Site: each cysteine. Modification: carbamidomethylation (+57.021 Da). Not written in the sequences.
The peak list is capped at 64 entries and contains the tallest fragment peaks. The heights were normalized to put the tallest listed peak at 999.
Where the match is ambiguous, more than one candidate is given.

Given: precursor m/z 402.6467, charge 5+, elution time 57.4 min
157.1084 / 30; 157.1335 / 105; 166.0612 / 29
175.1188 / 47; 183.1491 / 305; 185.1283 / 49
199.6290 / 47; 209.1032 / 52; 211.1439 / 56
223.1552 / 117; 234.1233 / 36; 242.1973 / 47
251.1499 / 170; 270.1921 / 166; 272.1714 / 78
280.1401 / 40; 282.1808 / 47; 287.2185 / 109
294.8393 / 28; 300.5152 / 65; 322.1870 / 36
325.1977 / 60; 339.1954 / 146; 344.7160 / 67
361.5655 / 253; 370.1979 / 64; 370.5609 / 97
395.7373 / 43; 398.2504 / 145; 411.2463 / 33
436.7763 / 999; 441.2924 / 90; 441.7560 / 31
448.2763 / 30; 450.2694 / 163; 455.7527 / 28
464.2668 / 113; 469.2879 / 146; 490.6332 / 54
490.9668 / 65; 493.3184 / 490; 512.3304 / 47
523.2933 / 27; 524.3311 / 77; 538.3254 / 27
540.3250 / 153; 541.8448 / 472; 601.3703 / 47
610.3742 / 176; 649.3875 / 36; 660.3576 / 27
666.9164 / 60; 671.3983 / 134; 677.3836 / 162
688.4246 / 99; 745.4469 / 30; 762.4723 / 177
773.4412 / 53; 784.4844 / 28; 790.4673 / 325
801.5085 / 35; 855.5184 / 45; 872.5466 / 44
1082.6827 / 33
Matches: {"RLQAAHLHPIAIFIRPR": 0.99}
Modified residues: none | Precursor mass error: +0.6 ppm | Observed mass: 2008.197 Da
Identified fragments:
157.1084,y_1-H2O
157.1335,IA-CO internal
175.1188,y_1
183.1491,PI-CO internal
185.1283,IA internal
199.6290,b_3 2+
209.1032,AH internal
211.1439,PI internal
223.1552,HL-CO internal
242.1973,a_2
251.1499,HL internal
270.1921,b_2
272.1714,y_2
280.1401,AAH internal
282.1808,PIA internal
322.1870,AHL internal
339.1954,b_6 2+
344.7160,y_5 2+
361.5655,y_9 3+
395.7373,b_7 2+
398.2504,b_3
411.2463,y_3-NH3
436.7763,y_7 2+
441.2924,a_4
455.7527,b_8-NH3 2+
464.2668,b_8 2+
469.2879,b_4
490.6332,y_12 3+
490.9668,y_12 3+ 13C
493.3184,y_8 2+
512.3304,a_5
523.2933,b_5-NH3
524.3311,y_4-NH3
540.3250,b_5
541.8448,y_9 2+
610.3742,y_10 2+
649.3875,a_6
660.3576,b_6-NH3
666.9164,y_11 2+
671.3983,y_5-NH3
677.3836,b_6
688.4246,y_5
762.4723,a_7
773.4412,b_7-NH3
784.4844,y_6-NH3
790.4673,b_7
801.5085,y_6
855.5184,y_7-NH3
872.5466,y_7
1082.6827,y_9

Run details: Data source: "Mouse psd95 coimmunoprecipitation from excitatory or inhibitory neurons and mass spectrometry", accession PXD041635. In terms of species, the sample is from Mus musculus. Experimental condition: genotype: PSD95-GFP knock-in, Cre in CaMKII excitatory neurons; neuron type: excitatory; extract: GFP nanobody pull-down of PSD95 complexes. Protein digestion was performed with trypsin. The spectra come from LTQ, and fragmentation was by HCD.